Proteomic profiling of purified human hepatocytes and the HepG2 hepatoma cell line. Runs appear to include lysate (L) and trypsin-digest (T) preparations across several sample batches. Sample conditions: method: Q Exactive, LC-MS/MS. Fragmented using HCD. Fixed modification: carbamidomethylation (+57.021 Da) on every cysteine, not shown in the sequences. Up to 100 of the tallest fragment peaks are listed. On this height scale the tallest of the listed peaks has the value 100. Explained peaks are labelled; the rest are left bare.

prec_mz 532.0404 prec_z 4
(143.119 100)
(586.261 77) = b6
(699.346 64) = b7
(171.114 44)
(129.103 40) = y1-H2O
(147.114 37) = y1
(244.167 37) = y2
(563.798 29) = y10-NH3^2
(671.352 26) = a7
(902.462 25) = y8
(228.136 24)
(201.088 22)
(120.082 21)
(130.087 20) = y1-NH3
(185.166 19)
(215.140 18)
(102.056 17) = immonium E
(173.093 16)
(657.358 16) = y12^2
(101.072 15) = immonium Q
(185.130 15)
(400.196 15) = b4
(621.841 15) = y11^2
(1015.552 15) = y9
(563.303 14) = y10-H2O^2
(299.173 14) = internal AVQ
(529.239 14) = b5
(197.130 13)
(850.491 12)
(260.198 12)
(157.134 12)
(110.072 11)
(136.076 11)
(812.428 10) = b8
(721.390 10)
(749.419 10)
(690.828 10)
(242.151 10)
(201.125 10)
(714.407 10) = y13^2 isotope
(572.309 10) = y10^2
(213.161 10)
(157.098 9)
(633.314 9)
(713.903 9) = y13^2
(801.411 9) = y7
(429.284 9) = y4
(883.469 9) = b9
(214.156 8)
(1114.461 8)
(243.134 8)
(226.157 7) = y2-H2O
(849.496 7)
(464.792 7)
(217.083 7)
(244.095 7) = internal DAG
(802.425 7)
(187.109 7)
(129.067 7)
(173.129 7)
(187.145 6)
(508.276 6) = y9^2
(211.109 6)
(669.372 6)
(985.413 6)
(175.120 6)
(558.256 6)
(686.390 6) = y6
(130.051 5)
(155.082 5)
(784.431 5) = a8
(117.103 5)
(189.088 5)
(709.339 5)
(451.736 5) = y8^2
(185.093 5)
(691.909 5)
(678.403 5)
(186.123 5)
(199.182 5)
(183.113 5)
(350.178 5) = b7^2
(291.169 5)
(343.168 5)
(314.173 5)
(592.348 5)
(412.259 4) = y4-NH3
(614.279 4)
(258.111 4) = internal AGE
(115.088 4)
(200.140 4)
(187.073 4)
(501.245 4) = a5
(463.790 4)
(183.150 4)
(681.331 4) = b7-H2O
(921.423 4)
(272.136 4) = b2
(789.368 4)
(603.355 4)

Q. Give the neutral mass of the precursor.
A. From (m/z − 1.00728) × 4 we get 2124.132 Da.

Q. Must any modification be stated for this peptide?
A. No modification to report.

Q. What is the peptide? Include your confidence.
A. RDAGEGLLAVQITDQEGKPK - secure

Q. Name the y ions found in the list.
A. y1, y2, y4, y6, y7, y8, y9, y10, y11, y12 and y13.